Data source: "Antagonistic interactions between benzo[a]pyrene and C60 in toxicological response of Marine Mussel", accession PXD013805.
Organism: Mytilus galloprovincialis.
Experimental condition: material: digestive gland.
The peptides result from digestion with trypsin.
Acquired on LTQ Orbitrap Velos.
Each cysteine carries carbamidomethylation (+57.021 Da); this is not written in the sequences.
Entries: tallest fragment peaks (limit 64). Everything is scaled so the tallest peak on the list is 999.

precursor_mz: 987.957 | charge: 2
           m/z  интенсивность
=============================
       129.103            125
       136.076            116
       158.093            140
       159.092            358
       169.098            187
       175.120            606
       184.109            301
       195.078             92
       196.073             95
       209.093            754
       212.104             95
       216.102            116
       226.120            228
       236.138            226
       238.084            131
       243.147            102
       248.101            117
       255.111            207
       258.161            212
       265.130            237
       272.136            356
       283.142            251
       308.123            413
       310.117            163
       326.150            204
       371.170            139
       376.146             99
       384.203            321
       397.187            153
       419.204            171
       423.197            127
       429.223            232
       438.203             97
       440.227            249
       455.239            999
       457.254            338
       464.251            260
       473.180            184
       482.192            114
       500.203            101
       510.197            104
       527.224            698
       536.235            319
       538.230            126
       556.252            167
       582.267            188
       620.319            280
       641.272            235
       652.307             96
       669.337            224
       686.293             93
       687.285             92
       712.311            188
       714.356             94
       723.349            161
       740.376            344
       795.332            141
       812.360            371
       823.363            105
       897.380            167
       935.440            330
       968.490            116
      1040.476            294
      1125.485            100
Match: NKFDGLDLDWEYPANR plus a sodium ion in place of a proton (+21.982 Da), site not determined
Probability correct: 0.40
Precursor neutral mass: 1973.899 Da
Matched peaks:
mz,ion
136.076,imm Y
158.093,y1-NH3
159.092,imm W
175.120,y1
226.120,b2-NH3
243.147,b2
272.136,y2-NH3
283.142,internal PAN
308.123,internal D[Cation:Na]GL
440.227,y4-NH3
457.254,y4
510.197,b4-NH3
527.224,b4
620.319,y5
795.332,b7-NH3
812.360,b7
935.440,y7
1040.476,b9